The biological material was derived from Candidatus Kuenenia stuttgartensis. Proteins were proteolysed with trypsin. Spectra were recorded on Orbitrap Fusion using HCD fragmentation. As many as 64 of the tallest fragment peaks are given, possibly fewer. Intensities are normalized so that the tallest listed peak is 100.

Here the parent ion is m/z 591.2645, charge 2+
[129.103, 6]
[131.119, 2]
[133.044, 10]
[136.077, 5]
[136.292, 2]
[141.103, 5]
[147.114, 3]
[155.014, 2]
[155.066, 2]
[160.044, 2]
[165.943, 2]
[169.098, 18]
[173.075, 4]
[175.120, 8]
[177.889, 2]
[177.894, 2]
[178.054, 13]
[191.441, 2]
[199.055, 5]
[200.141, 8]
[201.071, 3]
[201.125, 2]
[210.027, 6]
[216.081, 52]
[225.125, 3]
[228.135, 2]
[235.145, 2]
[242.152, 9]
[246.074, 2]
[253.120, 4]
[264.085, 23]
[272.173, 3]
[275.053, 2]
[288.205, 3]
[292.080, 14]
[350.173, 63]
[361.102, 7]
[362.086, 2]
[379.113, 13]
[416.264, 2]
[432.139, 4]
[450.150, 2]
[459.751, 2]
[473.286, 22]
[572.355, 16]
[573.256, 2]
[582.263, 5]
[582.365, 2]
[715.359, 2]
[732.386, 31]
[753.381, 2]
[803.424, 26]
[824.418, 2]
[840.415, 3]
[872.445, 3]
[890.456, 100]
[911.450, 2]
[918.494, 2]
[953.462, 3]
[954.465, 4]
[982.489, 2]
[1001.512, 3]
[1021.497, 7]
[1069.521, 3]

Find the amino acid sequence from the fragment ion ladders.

The precursor ion at m/z 591.2645 carries charge 2+, so its neutral mass is 1180.514 Da.

y-ion series, C-terminus onward, starting at 19.018 (water plus a proton):
y1 175.120: +156.102 = R
y2 288.205: +113.085 = L/I
y3 416.264: +128.059 = Q
y4 473.286: +57.022 = G
y5 572.355: +99.069 = V
y6 732.386: +160.031 = C(+57.02)
y7 803.424: +71.038 = A
y8 890.456: +87.032 = S
y9 1021.497: +131.041 = M
MH+ minus the last y ion: 160.02 = C(+57.02)

b series, N-terminal end first, starting from the mass of a proton (1.007):
b2 292.080: +291.073 = a gap that could be C(+57.02) + M
b3 379.113: +87.033 = S
b4 450.150: +71.037 = A

The peptide comes out as C(cam)MSAC(cam)VGQIR, calculated mass 1180.515 Da. The steps do not tell L from I, so the letters chosen there are not shown by the ladders.

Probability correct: 99%
Matched peaks: 133.044 is a1; 175.120 is y1; 242.152 is internal QI; 264.085 is a2; 288.205 is y2; 292.080 is b2; 361.102 is b3-H2O; 379.113 is b3; 416.264 is y3; 432.139 is b4-H2O; 450.150 is b4; 473.286 is y4; 572.355 is y5; 582.263 is parent-H2O²⁺; 715.359 is y6-NH3; 732.386 is y6; 803.424 is y7; 872.445 is y8-H2O; 890.456 is y8; 1021.497 is y9